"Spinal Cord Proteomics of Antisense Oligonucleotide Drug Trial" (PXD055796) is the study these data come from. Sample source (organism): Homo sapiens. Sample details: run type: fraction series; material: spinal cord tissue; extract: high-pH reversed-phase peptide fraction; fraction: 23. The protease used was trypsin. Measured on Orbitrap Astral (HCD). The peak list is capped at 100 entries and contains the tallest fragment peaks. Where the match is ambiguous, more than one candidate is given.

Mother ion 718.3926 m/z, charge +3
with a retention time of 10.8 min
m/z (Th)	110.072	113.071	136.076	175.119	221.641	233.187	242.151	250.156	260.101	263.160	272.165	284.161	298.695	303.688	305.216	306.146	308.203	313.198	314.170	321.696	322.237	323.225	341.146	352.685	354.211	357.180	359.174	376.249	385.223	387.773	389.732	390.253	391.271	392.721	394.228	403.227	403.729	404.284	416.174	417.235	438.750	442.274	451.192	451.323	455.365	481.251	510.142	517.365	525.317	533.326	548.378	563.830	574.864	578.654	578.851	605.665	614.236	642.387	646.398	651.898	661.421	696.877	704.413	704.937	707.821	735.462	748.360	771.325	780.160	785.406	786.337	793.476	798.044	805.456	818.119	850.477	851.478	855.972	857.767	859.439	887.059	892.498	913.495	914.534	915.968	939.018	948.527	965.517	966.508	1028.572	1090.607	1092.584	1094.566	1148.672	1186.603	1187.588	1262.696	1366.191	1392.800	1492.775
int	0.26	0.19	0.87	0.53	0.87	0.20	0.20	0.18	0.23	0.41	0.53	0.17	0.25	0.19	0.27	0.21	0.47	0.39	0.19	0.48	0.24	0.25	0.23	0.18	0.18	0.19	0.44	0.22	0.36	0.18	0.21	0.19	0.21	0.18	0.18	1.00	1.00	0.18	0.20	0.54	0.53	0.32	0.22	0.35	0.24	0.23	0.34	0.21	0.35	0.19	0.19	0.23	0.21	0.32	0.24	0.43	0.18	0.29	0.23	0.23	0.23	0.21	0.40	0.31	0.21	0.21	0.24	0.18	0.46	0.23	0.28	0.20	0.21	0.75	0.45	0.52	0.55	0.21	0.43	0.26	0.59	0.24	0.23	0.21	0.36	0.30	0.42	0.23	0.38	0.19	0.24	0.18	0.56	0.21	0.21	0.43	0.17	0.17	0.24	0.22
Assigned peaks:
y1: 175.12
y7: 850.48
y8: 965.52
b1: 442.27
b1++: 221.64
b2++: 272.17
b3: 642.39
b3++: 321.70
b4: 805.46
b4++: 403.23
b5++: 438.75
y7-NH3++: 417.24
b2-H2O: 525.32
b2-H2O++: 263.16
b4-H2O++: 394.23
internal-YAA: 306.15
internal-LQD: 357.18
imm(H): 110.07
imm(Y): 136.08
tag ion: 305.22
b4++ isotope: 403.73
y7 isotope: 851.48
Sequences that fit:
1) [TMTpro]-HTVYAALQDFSQVTLR: very high, 99%
Precursor error: -1.9 ppm
Explained intensity: 35%
Bond coverage: 8 of 15
Taxon: Homo sapiens
Neutral mass: 2152.156 Da
Order not fixed by the main ion series: A6-Q8, F10-L15